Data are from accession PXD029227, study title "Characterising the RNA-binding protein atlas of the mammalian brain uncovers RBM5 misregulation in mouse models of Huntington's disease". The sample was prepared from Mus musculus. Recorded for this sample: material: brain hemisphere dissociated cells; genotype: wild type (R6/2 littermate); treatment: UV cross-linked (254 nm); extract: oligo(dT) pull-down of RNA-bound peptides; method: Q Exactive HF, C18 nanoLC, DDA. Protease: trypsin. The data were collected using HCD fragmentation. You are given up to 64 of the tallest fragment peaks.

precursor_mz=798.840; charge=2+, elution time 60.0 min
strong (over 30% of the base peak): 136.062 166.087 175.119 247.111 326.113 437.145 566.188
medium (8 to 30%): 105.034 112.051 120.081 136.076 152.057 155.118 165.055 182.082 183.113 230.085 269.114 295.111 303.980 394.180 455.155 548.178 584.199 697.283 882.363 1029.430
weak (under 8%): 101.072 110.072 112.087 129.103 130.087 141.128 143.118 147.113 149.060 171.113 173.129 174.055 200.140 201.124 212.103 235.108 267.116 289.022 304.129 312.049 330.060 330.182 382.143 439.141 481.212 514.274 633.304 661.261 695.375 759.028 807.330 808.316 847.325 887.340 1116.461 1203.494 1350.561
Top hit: VM[Oxidation]FSSFGQIEEC[Trioxidation]R (0.90)
Source protein: CUGBP Elav-like family member 1 (Celf1, P28659) | Neutral mass: 1595.665 Da
Fragment assignments:
y1 175.119
y4-H2O 566.188
b2 247.111
y3-H2O 437.145
y2 326.113
y5 697.283
y7 882.363
imm. F 120.081
b3 394.180
y4 584.199
y8 1029.430
b2-CH4SO 183.113
y3 455.155
int. M[Oxidation]F 295.111
b4 481.212
int. M[Oxidation]FS 382.143
int. M[Oxidation]F-CO 267.116
y6-NH3 808.316
y9 1116.461
int. FS 235.108
y10 1203.494
imm. Q 101.072
y6-H2O 807.330
y11 1350.561
b3-CH4SO 330.182
imm. R-NH3 112.087